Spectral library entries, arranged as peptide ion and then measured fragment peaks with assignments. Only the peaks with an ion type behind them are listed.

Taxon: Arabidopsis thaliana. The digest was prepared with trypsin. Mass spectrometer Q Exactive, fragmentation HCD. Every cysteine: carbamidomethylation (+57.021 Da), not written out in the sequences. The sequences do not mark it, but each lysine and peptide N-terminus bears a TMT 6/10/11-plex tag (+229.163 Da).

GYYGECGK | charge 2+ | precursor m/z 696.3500
[136.075,12.2] "immonium Y",
[230.169,100.0] "intact tag",
[259.195,10.7] "a1",
[287.192,27.0] "b1",
[376.276,11.9] "y1",
[422.260,26.6] "a2",
[433.295,10.5] "y2",
[450.253,23.6] "b2",
[585.327,9.8] "a3",
[593.328,16.8] "y3",
[613.322,12.5] "b3",
[687.845,17.8] "p-NH3 2+",
[779.395,21.8] "y5",
[780.388,16.4] "y5 isotope"
Confidence: 0.99